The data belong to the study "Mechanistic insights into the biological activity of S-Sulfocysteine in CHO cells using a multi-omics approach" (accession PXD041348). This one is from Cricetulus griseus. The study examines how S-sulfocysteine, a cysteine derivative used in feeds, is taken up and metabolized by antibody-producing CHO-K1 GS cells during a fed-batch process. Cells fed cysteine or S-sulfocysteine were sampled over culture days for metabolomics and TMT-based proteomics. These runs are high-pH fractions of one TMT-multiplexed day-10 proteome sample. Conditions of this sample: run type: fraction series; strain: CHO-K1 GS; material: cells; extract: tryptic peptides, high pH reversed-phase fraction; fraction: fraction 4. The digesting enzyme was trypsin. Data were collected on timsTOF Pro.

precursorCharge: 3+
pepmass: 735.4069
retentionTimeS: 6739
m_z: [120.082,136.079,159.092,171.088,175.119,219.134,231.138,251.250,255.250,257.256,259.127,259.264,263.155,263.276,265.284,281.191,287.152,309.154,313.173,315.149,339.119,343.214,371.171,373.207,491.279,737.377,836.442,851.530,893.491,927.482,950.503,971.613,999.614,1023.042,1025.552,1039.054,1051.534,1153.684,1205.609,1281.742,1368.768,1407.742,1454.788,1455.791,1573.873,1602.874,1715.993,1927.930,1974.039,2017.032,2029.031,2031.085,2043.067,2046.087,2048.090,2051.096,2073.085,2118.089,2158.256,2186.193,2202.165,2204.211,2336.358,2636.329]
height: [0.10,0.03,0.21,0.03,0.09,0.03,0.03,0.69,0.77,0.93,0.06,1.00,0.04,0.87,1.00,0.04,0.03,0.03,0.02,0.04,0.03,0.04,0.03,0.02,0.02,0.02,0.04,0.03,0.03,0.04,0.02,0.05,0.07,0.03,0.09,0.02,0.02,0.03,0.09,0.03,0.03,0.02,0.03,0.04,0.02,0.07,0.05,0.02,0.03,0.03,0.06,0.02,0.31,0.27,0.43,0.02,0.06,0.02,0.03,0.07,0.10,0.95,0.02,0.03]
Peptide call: [+304.2071]-DK[+304.2071]FPGQSSFLWQR
Match probability: 0.90
Elemental formula: C90[13C]14H156N22[15N]4O26
Calculated mass: 2203.2035 Da
Precursor error: -2.1 ppm
Bond coverage: 7 of 12
Species: Cricetulus griseus
Neutral mass: 2203.199 Da
Explained peaks: y1 (175.119), y6 (836.442), y8 (1051.534), y10 (1205.609), b3 (999.614), b5 (1153.684), b6 (1281.742), b7 (1368.768), b8 (1455.791), b9 (1602.874), a3 (971.613), precursor (2204.211), imm. F (120.082), imm. W (159.092)